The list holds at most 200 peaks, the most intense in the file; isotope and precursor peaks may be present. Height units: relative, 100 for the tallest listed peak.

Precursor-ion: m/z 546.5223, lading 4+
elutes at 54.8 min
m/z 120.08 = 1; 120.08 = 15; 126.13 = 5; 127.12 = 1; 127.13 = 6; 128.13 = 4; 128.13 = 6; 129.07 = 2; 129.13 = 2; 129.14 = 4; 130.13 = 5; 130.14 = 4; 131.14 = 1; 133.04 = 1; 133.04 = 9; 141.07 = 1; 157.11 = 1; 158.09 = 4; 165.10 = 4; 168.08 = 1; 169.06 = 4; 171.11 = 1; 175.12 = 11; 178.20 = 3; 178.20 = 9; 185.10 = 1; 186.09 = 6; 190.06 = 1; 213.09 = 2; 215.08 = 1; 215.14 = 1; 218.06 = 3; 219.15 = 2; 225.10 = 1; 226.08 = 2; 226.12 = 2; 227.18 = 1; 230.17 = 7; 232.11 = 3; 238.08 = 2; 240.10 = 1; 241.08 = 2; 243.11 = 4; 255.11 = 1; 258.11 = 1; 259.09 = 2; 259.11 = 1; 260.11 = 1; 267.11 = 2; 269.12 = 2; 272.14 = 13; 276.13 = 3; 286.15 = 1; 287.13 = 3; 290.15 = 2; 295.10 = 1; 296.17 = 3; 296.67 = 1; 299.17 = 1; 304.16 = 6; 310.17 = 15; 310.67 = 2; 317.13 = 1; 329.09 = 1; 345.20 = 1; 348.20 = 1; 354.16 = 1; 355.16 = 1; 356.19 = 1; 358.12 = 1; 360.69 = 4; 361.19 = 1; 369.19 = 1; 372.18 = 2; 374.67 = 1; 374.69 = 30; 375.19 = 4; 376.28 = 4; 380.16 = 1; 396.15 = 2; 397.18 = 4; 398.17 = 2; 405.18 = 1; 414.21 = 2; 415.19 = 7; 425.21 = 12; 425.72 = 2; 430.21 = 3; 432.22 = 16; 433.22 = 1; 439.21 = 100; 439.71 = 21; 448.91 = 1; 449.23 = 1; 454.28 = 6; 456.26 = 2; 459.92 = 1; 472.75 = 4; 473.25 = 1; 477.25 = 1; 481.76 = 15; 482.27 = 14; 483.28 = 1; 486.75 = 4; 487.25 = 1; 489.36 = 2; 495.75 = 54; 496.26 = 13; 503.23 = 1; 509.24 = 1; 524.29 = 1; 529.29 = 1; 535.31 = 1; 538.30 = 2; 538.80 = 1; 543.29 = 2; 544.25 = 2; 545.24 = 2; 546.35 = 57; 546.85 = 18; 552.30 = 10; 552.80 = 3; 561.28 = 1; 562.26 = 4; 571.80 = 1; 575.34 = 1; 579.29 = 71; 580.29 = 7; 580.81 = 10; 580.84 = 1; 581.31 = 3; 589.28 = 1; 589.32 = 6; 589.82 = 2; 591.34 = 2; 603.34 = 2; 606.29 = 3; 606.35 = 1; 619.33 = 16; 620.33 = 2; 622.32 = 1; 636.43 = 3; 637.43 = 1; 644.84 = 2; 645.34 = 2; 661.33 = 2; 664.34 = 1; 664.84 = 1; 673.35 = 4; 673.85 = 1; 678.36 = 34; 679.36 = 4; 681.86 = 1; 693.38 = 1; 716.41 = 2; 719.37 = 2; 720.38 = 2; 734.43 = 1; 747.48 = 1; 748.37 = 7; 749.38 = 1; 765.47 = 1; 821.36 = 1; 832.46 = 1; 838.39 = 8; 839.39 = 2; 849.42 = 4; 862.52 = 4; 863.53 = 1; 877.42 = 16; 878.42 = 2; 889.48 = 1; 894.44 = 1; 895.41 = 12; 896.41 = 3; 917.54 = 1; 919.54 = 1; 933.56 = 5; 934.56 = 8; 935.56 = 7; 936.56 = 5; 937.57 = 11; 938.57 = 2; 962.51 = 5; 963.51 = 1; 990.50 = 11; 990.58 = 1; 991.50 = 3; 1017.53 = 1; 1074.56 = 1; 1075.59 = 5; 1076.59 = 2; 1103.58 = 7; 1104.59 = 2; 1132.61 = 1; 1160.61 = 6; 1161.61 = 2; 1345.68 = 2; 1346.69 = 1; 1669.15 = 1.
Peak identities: 175.12 is y1 | 304.16 is y2 | 432.22 is y3 | 579.29 is y4 | 290.15 is y4^2+ | 678.36 is y5 | 838.39 is y6 | 895.41 is y7 | 272.14 is b2 | 369.19 is b3 | 482.27 is b4 | 619.33 is b5 | 310.17 is b5^2+ | 748.37 is b6 | 374.69 is b6^2+ | 877.42 is b7 | 439.21 is b7^2+ | 990.50 is b8 | 495.75 is b8^2+ | 1103.58 is b9 | 552.30 is b9^2+ | 1160.61 is b10 | 580.81 is b10^2+ | 644.84 is b11^2+ | 1345.68 is b12 | 673.35 is b12^2+ | 449.23 is b12^3+ | 157.11 is y1-H2O | 158.09 is y1-NH3 | 286.15 is y2-H2O | 287.13 is y2-NH3 | 414.21 is y3-H2O | 415.19 is y3-NH3 | 561.28 is y4-H2O | 562.26 is y4-NH3 | 661.33 is y5-NH3 | 821.36 is y6-NH3 | 503.23 is y8-H2O^2+ | 255.11 is b2-NH3 | 430.21 is b7-H2O^2+ | 486.75 is b8-H2O^2+ | 543.29 is b9-H2O^2+ | 571.80 is b10-H2O^2+ | 664.34 is b12-H2O^2+ | 454.28 is a4 | 591.34 is a5 | 720.38 is a6 | 849.42 is a7 | 962.51 is a8 | 1075.59 is a9 | 1132.61 is a10 | 171.11 is internal LG | 186.09 is internal GQ | 190.06 is internal GC(+57.02)-CO | 213.09 is internal DP | 218.06 is internal GC(+57.02) | 227.18 is internal LL | 232.11 is internal C(+57.02)V-CO | 240.10 is internal QE-H2O | 241.08 is internal EE-H2O | 243.11 is internal GQG | 258.11 is internal QE | 259.09 is internal EE | 260.11 is internal C(+57.02)V | 267.11 is internal HE | 276.13 is internal FQ | 299.17 is internal LGQ | 317.13 is internal GC(+57.02)V | 348.20 is internal PLH | 354.16 is internal EEL-H2O | 356.19 is internal LGQG | 372.18 is internal EEL | 396.15 is internal HEE | 405.18 is internal FQE | 477.25 is internal PLHE | 509.24 is internal LHEE | 606.29 is internal PLHEE | 719.37 is internal PLHEEL | 120.08 is imm(F) | 133.04 is imm(C(cam)) | 126.13 is tag reporter | 127.12 is tag reporter | 127.13 is tag reporter | 128.13 is tag reporter | 128.13 is tag reporter | 129.13 is tag reporter | 129.14 is tag reporter | 130.13 is tag reporter | 130.14 is tag reporter | 131.14 is tag reporter | 310.67 is b5^2+ isotope | 375.19 is b6^2+ isotope | 433.22 is y3 isotope | 439.71 is b7^2+ isotope | 483.28 is b4 isotope | 487.25 is b8-H2O^2+ isotope | 496.26 is b8^2+ isotope | 552.80 is b9^2+ isotope | 580.29 is y4 isotope | 581.31 is b10^2+ isotope | 620.33 is b5 isotope | 645.34 is b11^2+ isotope | 664.84 is b12-H2O^2+ isotope | 673.85 is b12^2+ isotope | 679.36 is y5 isotope | 749.38 is b6 isotope | 839.39 is y6 isotope | 878.42 is b7 isotope | 896.41 is y7 isotope | 963.51 is a8 isotope | 991.50 is b8 isotope | 1076.59 is a9 isotope | 1104.59 is b9 isotope | 1161.61 is b10 isotope | 1346.69 is b12 isotope
Candidate peptides:
  RDPLHEELLGQGC(+57.02)VFQER - firm
Elemental formula: C93H147N29O30S; Share of listed intensity explained: 73%; Source protein: Sarcosine dehydrogenase, mitochondrial (Sardh, Q99LB7); Location: 486-503; Taxon: Mus musculus; Precursor neutral mass: 2182.060 Da; Order taken from the database: R1-D2

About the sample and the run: The sample originates from Mus musculus. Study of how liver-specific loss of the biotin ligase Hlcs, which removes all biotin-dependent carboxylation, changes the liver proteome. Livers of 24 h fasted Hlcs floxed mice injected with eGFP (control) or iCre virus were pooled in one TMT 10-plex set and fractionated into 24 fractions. Sample conditions: run type: fraction series; material: liver; genotype: Hlcs floxed; time: 24 h fasted; tmt mix: eGFP-injected control and iCre-injected Hlcs liver knockout; fraction: 8. The sample was digested using trypsin. Tandem mass spectra were obtained on Orbitrap Fusion Lumos by means of HCD fragmentation.